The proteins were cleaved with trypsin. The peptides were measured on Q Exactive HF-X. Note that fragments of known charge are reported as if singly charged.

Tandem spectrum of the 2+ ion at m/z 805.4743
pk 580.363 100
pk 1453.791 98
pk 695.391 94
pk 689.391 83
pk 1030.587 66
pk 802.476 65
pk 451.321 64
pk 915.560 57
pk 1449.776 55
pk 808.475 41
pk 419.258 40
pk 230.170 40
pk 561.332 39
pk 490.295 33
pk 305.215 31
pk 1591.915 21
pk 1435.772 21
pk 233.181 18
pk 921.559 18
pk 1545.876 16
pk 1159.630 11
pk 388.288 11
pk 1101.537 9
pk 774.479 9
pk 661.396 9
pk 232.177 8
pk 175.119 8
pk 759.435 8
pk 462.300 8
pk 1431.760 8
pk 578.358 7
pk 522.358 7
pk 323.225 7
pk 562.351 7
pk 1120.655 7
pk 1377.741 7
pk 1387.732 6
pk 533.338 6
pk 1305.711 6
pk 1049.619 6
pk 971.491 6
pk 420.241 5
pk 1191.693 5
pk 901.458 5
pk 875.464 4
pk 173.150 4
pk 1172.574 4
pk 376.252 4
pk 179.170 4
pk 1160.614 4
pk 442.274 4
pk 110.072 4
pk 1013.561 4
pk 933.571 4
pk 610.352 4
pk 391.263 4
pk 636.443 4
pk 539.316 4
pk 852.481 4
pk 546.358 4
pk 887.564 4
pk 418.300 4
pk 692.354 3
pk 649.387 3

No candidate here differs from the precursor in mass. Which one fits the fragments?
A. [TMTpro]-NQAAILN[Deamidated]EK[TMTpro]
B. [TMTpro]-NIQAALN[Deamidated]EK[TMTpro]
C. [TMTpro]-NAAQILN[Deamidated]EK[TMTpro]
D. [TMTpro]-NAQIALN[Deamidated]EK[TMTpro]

Choose C, [TMTpro]-NAAQILN[Deamidated]EK[TMTpro]. The matched b and y ions number 12 for A, 10 for B, 16 for C and 12 for D.

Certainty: firm, 99%
Assigned peaks: {"y1 +K[TMTpro]": 451.321, "y2 +E": 580.363, "y3 +N[Deamidated]": 695.391, "y4 +L": 808.475, "y5 +I": 921.559, "y6 +Q": 1049.619, "y7 +A": 1120.655, "y8 +A": 1191.693, "b1 +[TMTpro]-N": 419.258, "b2 +A": 490.295, "b3 +A": 561.332, "b4 +Q": 689.391, "b5 +I": 802.476, "b6 +L": 915.560, "b7 +N[Deamidated]": 1030.587, "b8 +E": 1159.630, "y2-H2O": 562.351, "b7-NH3": 1013.561, "a1": 391.263, "a2": 462.300, "a3": 533.338, "a4": 661.396, "a5": 774.479, "a6": 887.564, "cleaved tag": 305.215}